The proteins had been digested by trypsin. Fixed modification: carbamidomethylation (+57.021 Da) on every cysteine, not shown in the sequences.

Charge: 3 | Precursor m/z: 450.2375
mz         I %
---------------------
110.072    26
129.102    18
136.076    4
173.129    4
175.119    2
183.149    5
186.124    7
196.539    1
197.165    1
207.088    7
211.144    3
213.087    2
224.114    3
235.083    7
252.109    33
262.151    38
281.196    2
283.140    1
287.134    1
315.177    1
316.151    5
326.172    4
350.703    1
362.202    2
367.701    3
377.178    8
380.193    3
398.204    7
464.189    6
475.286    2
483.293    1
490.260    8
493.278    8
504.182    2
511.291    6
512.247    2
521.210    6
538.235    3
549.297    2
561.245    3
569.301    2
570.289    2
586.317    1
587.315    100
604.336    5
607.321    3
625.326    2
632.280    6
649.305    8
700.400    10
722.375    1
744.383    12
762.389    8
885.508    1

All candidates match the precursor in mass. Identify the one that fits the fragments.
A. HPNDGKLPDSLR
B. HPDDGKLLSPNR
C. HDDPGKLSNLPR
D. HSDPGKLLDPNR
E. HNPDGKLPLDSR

Answer: E
The counts of b and y ions that match are 10 for A, 1 for B, 1 for C, 1 for D and 14 for E.

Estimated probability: 0.99
Annotated peaks:
- 110.072: Imm-H
- 175.119: y1
- 183.149: int. LP-CO
- 186.124: int. GK
- 211.144: int. LP
- 213.087: int. PD
- 224.114: a2
- 235.083: b2-NH3
- 252.109: b2
- 262.151: y2
- 316.151: b6-H2O++
- 326.172: int. PLD
- 350.703: y6++
- 377.178: y3
- 398.204: int. PDGK
- 464.189: b4
- 490.260: y4
- 504.182: b5-NH3
- 511.291: int. PDGKL
- 521.210: b5
- 549.297: y10++
- 569.301: y5-H2O
- 570.289: y5-NH3
- 587.315: y5
- 632.280: b6-NH3
- 649.305: b6
- 700.400: y6
- 744.383: b7-H2O
- 762.389: b7
- 885.508: y8